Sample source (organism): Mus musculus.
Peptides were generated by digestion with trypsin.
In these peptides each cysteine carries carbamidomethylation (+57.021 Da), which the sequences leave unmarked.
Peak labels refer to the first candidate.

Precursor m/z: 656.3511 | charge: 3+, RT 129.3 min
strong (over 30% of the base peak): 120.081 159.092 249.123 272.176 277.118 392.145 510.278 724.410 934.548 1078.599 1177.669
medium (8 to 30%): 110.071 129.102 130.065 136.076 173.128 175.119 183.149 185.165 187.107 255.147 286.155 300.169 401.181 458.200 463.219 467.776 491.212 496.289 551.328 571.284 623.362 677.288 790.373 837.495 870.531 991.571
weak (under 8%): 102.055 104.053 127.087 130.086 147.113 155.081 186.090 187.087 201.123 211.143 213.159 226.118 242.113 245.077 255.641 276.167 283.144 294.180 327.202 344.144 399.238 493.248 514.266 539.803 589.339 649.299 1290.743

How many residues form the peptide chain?
17 residues long.

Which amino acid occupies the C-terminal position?
R, that is, arginine.

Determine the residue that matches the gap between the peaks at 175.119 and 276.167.
A difference of 101.048 is observed; it matches threonine (T), residue mass 101.048.

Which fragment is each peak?
175.119: y1 +R, 276.167: y2 +T, 510.278: y4 +PH, 255.641: y4^2, 623.362: y5 +L, 724.410: y6 +T, 837.495: y7 +L, 934.548: y8 +P, 467.776: y8^2, 991.571: y9 +G, 496.289: y9^2, 1078.599: y10 +S, 539.803: y10^2, 1177.669: y11 +V, 589.339: y11^2, 1290.743: y12 +I, 277.118: b2 +FE, 392.145: b3 +D, 491.212: b4 +V, 677.288: b5 +W, 790.373: b6 +I, 493.248: y4-NH3, 249.123: a2, 463.219: a4, 649.299: a5, 127.087: int. GP-CO, 155.081: int. GP, 183.149: int. PL-CO, 185.165: int. IV-CO, 187.107: int. VS, 211.143: int. PL, 213.159: int. IV, 242.113: int. SGP, 245.077: int. ED, 272.176: int. WI-CO, 286.155: int. VW, 300.169: int. WI, 344.144: int. EDV, 399.238: int. VWI, 401.181: int. DVW, 514.266: int. DVWI, 102.055: imm. E, 110.071: imm. H, 120.081: imm. F, 159.092: imm. W

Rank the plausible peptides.
FEDVWIVSGPLTLPHTR (prob. 99%)